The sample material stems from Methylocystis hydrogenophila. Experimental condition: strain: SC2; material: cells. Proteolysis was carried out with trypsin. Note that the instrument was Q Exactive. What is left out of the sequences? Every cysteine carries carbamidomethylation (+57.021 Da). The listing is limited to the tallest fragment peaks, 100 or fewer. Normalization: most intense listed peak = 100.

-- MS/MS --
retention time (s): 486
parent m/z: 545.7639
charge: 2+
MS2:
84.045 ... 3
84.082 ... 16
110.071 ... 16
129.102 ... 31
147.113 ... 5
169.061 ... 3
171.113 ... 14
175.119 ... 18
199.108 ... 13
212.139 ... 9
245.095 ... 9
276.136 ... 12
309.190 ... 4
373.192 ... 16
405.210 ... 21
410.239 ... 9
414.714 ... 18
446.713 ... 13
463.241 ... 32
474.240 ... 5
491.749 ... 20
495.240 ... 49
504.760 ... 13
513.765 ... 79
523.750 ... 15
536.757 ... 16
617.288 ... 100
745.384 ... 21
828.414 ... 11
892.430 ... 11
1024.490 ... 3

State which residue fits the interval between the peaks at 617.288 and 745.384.
Taking the difference yields 128.096, in agreement with lysine (K), residue mass 128.095.

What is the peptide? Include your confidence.
TPM(+15.99)KPDTER - secure, 99%

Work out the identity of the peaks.
175.12	y(1)
405.21	y(3)
617.29	y(5)
745.38	y(6)
373.19	y(6)^2+
892.43	y(7)
446.71	y(7)^2+
495.24	y(8)^2+
199.11	b(2)
474.24	b(4)
414.71	y(7)-64^2+
463.24	y(8)-64^2+
410.24	b(4)-64
171.11	a(2)
513.77	precursor-64^2+
536.76	precursor-18^2+
245.10	int. PM(+15.99)
276.14	int. M(+15.99)K
84.05	immonium E-18
84.08	immonium K-17